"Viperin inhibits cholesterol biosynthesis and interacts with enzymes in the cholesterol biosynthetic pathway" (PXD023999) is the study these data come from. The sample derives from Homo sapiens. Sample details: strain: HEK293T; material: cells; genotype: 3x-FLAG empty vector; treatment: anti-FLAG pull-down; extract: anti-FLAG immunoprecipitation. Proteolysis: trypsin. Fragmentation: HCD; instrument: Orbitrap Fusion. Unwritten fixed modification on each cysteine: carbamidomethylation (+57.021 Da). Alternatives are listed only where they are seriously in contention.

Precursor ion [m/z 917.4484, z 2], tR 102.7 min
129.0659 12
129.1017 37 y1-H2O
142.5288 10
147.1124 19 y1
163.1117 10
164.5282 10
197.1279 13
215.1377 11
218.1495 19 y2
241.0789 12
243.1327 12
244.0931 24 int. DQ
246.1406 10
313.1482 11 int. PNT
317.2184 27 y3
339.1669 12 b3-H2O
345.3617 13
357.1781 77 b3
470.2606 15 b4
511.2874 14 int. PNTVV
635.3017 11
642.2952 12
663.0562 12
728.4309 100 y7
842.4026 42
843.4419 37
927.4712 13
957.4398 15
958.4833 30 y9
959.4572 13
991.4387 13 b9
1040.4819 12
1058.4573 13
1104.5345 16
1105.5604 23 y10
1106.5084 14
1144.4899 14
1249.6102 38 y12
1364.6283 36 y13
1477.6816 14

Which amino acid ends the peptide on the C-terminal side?
K = lysine.

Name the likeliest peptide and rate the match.
  LDQLDGSFDDPNTVVAK [99%]

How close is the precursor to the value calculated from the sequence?
The deviation from the calculated m/z of 917.4469 is +1.6 ppm.

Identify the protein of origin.
Protein Hook homolog 1 (HOOK1, Q9UJC3), residues 229 to 245.

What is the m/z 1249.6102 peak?
The ion y12 gives the peak at m/z 1249.6102; it corresponds to the last 12 residues (GSFDDPNTVVAK), charge 1+.

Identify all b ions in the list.
b3, b4 and b9.